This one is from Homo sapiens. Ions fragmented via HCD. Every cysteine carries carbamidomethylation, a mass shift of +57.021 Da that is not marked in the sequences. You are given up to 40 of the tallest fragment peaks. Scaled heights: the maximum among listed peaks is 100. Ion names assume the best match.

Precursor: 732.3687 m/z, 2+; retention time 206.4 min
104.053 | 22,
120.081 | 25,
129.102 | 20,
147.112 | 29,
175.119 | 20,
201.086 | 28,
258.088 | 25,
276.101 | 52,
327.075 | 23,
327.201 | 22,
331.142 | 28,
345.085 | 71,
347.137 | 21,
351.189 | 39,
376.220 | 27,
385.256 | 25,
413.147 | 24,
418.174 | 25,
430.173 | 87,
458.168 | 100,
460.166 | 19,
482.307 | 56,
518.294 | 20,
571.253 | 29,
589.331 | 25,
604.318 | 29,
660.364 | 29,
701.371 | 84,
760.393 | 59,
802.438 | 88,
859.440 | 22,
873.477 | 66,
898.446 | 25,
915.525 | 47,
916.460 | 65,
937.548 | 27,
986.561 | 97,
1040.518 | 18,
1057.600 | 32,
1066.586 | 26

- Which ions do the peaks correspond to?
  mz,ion
147.112,y1
376.220,y3
518.294,y5
589.331,y6
660.364,y7
802.438,y9
915.525,y10
986.561,y11
1057.600,y12
276.101,b3
129.102,y1-H2O
258.088,b3-H2O
460.166,b5-H2O
327.201,internal-AALA
331.142,internal-GMAA
347.137,internal-SGMA
104.053,immonium M

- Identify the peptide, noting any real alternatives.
  MSGMAALAAAAAATQK
Confidence in the match: 99%
Runners-up: none
Likely interfering peptide: EAVVEGDGILPPLR, 2+, precursor 732.91. Ions: y1 175.119, b2 201.086, y3 385.256, y4 482.307, y9 937.548, y10 1066.586